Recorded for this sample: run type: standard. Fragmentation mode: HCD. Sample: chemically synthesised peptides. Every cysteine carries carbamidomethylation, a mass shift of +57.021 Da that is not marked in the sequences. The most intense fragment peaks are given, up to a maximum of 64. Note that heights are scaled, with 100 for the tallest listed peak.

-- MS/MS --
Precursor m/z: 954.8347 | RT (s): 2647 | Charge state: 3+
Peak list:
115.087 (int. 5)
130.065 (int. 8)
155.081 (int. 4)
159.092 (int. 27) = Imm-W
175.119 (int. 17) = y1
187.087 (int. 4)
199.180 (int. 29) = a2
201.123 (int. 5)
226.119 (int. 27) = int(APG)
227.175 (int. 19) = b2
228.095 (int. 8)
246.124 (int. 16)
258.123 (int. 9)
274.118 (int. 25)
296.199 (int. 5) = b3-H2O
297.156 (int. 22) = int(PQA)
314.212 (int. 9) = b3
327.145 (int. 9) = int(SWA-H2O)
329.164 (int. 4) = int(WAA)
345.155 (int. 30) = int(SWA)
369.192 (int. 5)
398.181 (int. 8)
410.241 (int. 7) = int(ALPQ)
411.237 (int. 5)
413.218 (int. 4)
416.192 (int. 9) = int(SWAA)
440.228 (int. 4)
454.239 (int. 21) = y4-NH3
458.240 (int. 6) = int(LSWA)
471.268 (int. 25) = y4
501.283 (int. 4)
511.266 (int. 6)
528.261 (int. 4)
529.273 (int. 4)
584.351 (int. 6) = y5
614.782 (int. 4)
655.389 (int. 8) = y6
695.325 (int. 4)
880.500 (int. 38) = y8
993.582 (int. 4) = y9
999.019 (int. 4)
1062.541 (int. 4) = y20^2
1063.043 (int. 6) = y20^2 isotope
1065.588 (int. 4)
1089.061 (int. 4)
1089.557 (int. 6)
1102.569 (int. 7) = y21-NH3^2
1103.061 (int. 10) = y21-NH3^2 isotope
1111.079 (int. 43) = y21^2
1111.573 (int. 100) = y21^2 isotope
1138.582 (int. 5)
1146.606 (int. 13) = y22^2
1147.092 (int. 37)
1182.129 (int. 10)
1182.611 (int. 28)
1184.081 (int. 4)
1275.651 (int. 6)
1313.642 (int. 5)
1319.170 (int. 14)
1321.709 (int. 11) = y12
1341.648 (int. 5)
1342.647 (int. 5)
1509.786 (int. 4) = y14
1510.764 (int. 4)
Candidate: LLSWAAPGACGLRSTPCALPQALPQAR, confident
Intensity explained: 65%
Cleavages seen: 13 of 26
Neutral mass: 2861.482 Da
Residues whose order the peaks leave open: W4-A5, G8-R13, S14-T15, P16-A18, P20-Q21, P24-A26